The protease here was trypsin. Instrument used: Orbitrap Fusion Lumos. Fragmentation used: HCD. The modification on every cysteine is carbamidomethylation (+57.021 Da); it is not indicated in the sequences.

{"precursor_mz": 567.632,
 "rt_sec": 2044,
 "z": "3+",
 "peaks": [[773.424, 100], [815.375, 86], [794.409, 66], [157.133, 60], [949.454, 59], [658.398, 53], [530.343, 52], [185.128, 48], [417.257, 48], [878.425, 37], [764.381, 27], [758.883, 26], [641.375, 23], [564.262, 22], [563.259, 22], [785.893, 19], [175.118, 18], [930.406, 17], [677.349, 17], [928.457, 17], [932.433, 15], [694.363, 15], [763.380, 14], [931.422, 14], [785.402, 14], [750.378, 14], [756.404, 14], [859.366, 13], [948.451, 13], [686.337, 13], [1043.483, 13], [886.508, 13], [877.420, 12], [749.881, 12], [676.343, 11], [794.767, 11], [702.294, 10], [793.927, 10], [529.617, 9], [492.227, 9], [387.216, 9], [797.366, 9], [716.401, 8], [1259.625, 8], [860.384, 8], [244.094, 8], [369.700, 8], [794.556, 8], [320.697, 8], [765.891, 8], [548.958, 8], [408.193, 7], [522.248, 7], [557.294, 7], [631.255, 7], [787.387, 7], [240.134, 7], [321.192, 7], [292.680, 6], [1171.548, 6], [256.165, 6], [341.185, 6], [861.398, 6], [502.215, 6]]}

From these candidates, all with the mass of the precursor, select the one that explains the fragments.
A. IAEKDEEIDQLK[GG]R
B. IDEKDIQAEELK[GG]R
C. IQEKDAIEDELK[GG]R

Option A: IAEKDEEIDQLK[GG]R.

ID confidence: near certain, 99%
Peak assignments:
175.118  y1 +R
417.257  y2 +K[GG]
530.343  y3 +L
658.398  y4 +Q
773.424  y5 +D
387.216  y5(2+)
886.508  y6 +I
1259.625  y9 +DEE
694.363  y10(2+) +K
758.883  y11(2+) +E
794.409  y12(2+) +A
185.128  b2 +IA
557.294  b5 +EKD
686.337  b6 +E
815.375  b7 +E
408.193  b7(2+)
928.457  b8 +I
1043.483  b9 +D
522.248  b9(2+)
1171.548  b10 +Q
641.375  y4-NH3
321.192  y4-NH3(2+)
756.404  y5-NH3
749.881  y11-H2O(2+)
750.378  y11-NH3(2+)
785.402  y12-H2O(2+)
785.893  y12-NH3(2+)
797.366  b7-H2O
157.133  a2
787.387  a7
244.094  internal DQ
502.215  internal EKDE